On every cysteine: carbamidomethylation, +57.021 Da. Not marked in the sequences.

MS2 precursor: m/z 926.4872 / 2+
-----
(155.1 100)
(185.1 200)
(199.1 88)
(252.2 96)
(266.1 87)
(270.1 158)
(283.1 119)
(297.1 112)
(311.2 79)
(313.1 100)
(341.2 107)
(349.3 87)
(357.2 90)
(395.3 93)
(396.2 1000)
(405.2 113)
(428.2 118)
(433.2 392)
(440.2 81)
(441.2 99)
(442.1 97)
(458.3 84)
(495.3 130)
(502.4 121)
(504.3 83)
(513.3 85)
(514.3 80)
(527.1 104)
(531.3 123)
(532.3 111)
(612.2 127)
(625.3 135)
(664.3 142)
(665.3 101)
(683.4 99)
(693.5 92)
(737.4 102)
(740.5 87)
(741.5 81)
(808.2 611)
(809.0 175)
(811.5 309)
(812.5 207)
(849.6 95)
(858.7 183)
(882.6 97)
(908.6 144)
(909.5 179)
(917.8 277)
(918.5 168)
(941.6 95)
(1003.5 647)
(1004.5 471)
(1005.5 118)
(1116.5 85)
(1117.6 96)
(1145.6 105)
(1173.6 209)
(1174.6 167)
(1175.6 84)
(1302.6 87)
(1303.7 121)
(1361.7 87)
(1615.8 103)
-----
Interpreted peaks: 185.1: y1, 357.2: y3, 428.2: y4, 527.1: y5, 664.3: y6, 1003.5: y9, 502.4: y9^2+, 1116.5: y10, 1173.6: y11, 1302.6: y12, 808.2: y15^2+, 858.7: y16^2+, 849.6: b8, 283.1: y2-NH3, 405.2: b4-NH3, 917.8: precursor-H2O^2+, 1004.5: y9 isotope, 1174.6: y11 isotope
Candidate: K[Label:13C(6)15N(2)]TPSQEGLPLEHVAGDR[Label:13C(6)15N(4)]
Posterior probability: 0.99
Not ruled out: none found
Mods: a heavy SILAC label on K1 and a heavy SILAC label on R17 | Theoretical neutral mass: 1850.9605 Da | Explained intensity: 38% | Bonds covered: 11 of 16 | Organism: Homo sapiens | Observed mass: 1850.960 Da

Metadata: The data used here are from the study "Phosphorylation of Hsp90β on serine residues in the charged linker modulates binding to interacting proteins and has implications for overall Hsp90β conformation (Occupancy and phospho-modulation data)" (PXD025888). The sample was sourced from Homo sapiens. The measurements were made on Orbitrap Fusion. Fragment m/z values are accurate only to about 0.5.